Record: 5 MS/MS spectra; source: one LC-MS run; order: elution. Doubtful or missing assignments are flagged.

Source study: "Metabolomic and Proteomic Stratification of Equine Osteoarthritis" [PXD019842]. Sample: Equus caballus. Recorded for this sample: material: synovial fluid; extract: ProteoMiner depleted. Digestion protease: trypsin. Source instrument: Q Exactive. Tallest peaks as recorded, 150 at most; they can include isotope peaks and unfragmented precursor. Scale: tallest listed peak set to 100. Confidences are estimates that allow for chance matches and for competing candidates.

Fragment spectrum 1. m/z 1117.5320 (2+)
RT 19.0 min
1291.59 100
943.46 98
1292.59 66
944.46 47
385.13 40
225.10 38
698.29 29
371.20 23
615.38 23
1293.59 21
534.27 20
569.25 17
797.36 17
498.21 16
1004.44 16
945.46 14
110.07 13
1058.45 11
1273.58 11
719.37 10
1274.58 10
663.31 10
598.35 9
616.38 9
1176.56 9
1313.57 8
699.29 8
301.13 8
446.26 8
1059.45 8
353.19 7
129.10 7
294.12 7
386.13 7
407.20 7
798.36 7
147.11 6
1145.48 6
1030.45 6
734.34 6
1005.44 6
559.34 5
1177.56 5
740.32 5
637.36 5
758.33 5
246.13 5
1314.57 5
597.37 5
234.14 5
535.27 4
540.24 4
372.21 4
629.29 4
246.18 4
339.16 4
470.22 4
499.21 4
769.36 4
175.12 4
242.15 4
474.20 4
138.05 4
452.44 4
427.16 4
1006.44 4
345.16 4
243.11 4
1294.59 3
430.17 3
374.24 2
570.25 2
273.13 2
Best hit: unknown

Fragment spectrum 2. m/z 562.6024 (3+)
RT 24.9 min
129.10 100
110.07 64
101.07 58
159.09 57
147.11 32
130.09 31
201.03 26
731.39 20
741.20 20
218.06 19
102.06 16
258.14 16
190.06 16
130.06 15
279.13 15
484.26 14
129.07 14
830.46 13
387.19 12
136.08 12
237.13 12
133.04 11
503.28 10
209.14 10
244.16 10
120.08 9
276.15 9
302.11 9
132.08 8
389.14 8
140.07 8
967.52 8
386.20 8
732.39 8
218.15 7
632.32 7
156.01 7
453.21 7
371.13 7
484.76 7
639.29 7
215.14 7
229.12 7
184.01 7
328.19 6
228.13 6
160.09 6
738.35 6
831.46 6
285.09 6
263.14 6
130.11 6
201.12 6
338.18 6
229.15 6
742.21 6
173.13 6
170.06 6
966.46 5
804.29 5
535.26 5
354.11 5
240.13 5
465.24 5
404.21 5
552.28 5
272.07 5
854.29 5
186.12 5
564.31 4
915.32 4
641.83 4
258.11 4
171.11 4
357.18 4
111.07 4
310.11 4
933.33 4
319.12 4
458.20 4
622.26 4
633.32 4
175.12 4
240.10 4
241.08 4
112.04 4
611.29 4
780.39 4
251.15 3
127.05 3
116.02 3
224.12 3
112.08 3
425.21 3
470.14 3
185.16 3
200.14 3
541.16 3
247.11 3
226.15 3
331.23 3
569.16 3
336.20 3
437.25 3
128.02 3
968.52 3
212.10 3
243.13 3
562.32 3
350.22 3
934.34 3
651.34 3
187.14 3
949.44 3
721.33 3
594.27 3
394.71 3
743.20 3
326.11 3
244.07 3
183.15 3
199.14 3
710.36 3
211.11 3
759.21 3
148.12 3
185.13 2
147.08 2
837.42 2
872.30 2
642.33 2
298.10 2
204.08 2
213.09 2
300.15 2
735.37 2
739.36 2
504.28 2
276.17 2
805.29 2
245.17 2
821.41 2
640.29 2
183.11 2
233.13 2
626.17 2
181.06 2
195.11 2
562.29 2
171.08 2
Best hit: GC[Carbamidomethyl]WDSIHVVEVQEK, 99%
Explained intensity: 55%
Fragment assignments:
147.11,y1
276.15,y2
404.21,y3
503.28,y4
632.32,y5
731.39,y6
830.46,y7
967.52,y8
484.26,y8 2+
641.83,y11 2+
218.06,b2
129.10,y1-H2O
130.09,y1-NH3
258.14,y2-H2O
386.20,y3-H2O
387.19,y3-NH3
190.06,a2
328.19,internal VVE
336.20,internal HVV
338.18,internal SIH
350.22,internal IHV
357.18,internal EVQ
371.13,internal WDS-H2O
389.14,internal WDS
437.25,internal SIHV
453.21,internal DSIH
465.24,internal HVVE
101.07,imm(Q)
102.06,imm(E)
110.07,imm(H)
133.04,imm(C(cam))
159.09,imm(W)
111.07,imm(H) 13C
130.11,y1-H2O 13C
148.12,y1 13C
160.09,imm(W) 13C
484.76,y8 2+ 13C
504.28,y4 13C
633.32,y5 13C
732.39,y6 13C
831.46,y7 13C

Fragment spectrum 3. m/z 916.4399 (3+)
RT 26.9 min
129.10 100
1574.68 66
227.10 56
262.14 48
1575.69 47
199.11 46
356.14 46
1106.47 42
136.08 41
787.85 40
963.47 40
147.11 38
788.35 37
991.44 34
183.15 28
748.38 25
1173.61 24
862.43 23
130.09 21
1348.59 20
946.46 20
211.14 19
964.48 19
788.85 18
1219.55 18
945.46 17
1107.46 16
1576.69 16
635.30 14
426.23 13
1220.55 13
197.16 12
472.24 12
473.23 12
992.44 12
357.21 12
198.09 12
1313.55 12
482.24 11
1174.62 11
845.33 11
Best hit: KLDDYLNTPLPEEIDANTRGDDDK, 99%
Explained intensity: 96%
Fragment assignments:
147.11,y1
262.14,y2
991.44,y9
1106.47,y10
1219.55,y11
1348.59,y12
1574.68,y14
787.85,y14 2+
357.21,b3
472.24,b4
635.30,b5
748.38,b6
862.43,b7
963.47,b8
482.24,b8 2+
1173.61,b10
129.10,y1-H2O
130.09,y1-NH3
945.46,b8-H2O
946.46,b8-NH3
473.23,b8-H2O 2+
183.15,internal PL-CO
199.11,internal TP
211.14,internal PL
227.10,internal PE
356.14,internal PEE
426.23,internal LNTP
136.08,imm(Y)
788.35,y14 2+ 13C
788.85,y14 2+ 13C2
964.48,b8 13C
992.44,y9 13C
1107.46,y10 13C
1174.62,b10 13C
1220.55,y11 13C
1575.69,y14 13C
1576.69,y14 13C2

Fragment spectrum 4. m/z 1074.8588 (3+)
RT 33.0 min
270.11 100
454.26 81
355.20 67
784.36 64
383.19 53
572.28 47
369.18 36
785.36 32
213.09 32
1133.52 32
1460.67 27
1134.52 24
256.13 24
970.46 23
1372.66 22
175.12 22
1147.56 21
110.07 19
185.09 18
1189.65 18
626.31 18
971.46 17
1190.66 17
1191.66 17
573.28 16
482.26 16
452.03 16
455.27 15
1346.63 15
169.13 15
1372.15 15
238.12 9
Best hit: VPDGLPSALEQLYLEHNNVYSVPDSYFR, 90%
Explained intensity: 87%
Fragment assignments:
175.12,y1
572.28,y4
784.36,y6
970.46,y8
1133.52,y9
1346.63,y11
1460.67,y12
369.18,b4
482.26,b5
169.13,a2
454.26,a5
185.09,internal PS
213.09,internal PD
238.12,internal PSA-H2O
256.13,internal PSA
270.11,internal PDG
355.20,internal GLPS
383.19,internal PDGL
626.31,internal PSALEQ
110.07,imm(H)
455.27,a5 13C
573.28,y4 13C
785.36,y6 13C
971.46,y8 13C
1134.52,y9 13C

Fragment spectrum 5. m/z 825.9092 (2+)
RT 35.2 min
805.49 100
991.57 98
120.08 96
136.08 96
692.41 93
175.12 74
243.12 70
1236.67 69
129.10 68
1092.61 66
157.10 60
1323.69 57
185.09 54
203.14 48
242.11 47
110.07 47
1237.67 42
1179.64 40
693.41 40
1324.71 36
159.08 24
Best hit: DDPSGSTWLSAFVLR, 99%
Explained intensity: 75%
Fragment assignments:
175.12,y1
692.41,y6
805.49,y7
991.57,y8
1092.61,y9
1179.64,y10
1236.67,y11
1323.69,y12
157.10,internal PS-CO
159.08,internal SA
185.09,internal PS
242.11,internal PSG
120.08,imm(F)
693.41,y6 13C
1237.67,y11 13C
1324.71,y12 13C